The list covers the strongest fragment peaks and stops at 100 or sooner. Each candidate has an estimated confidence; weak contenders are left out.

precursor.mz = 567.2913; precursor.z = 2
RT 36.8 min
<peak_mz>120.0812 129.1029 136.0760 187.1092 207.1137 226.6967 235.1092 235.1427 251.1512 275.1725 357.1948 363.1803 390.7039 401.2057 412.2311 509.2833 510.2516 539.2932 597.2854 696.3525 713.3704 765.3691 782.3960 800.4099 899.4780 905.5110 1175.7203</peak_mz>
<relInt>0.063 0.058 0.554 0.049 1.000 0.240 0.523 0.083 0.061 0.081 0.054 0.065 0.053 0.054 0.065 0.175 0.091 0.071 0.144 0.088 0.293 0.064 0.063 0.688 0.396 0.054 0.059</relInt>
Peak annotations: 275.1725 -> y3 +AGK; 412.2311 -> y4 +H; 509.2833 -> y5 +P; 713.3704 -> y7 +FG; 357.1948 -> y7++; 800.4099 -> y8 +S; 899.4780 -> y9 +V; 235.1092 -> b2 +AY; 129.1029 -> y1-H2O; 187.1092 -> y2-NH3; 696.3525 -> y7-NH3; 782.3960 -> y8-H2O; 207.1137 -> a2; 363.1803 -> internal-GPHA; 120.0812 -> imm. F; 136.0760 -> imm. Y
Call: AYVSFGPHAGK
Reliability: high, 99%
Formula: C53H76N14O14 | Calculated mass: 1132.5665 Da | Error: +1.3 ppm | Share of listed intensity explained: 81% | Bond coverage: 6 of 10 | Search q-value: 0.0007 | Source protein: Large ribosomal subunit protein eL14 (RPL14, P50914) | Taxon: Homo sapiens | Termini: one end was not made by the enzyme | Residues the ladder does not order: A1-Y2, F5-G6, A9-K11

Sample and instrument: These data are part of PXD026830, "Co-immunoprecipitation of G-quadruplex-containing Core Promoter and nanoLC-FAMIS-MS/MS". The analysed material came from Homo sapiens. Sample conditions: strain: HEK293T; material: nuclear extract; extract: pull-down with biotinylated G4-containing core promoter DNA; treatment: vehicle (DMSO). Digestion protease: trypsin. Fragmentation: HCD; instrument: Orbitrap Exploris 480.